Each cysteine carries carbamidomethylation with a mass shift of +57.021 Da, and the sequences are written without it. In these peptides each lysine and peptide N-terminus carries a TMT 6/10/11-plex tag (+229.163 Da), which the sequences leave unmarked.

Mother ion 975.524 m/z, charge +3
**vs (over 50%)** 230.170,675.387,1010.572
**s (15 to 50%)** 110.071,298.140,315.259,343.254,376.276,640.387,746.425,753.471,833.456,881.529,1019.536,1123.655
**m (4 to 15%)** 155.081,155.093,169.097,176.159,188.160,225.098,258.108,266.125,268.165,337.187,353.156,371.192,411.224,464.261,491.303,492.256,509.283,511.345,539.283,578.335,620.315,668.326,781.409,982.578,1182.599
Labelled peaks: 230.170 -> whole tag; 675.387 -> y4; 1010.572 -> b7; 376.276 -> y1; 343.254 -> b1; 640.387 -> b4; 110.071 -> immonium H; 315.259 -> a1; 1123.655 -> b8; 833.456 -> y6; 753.471 -> b5; 746.425 -> y5; 881.529 -> b6; 298.140 -> internal-PAE; 1019.536 -> y7; 225.098 -> internal-SH; 266.125 -> internal-HQ; 668.326 -> internal-PAELQE; 620.315 -> internal-PGLSHQ; 353.156 -> internal-SHQ; 982.578 -> a7; 1182.599 -> y8; 411.224 -> internal-PAEL; 511.345 -> b3; 155.081 -> internal-PG; 491.303 -> y2; 578.335 -> y3; 371.192 -> internal-ELQ; 169.097 -> internal-PA; 492.256 -> internal-PGLSH; 539.283 -> internal-PAELQ; 258.108 -> internal-QE; 268.165 -> internal-LPG
Rank 1: LPAELQELPGLSHQYWSAPSDK
Match confidence: 99%
Other candidates: none
Calculated mass: 2923.5486 Da | Backbone bonds with an ion: 15 of 21 | Taxon: Homo sapiens | Order not fixed by the main ion series: P2-A3, P9-Q14

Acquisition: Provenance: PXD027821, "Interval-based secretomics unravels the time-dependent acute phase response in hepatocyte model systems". The origin of the sample is Homo sapiens. The study measures time-resolved protein secretion of the hepatocyte cell lines HepG2 and HepaRG after acute-phase stimulation with IL1b or IL6, using short serum-free collection windows over several days. It also tests ADAM and matrix metalloprotease inhibitors, such as TAPI-0, for their effect on cell surface shedding. Samples were multiplexed with TMT labels. Digestion: trypsin. Recorded on Q Exactive.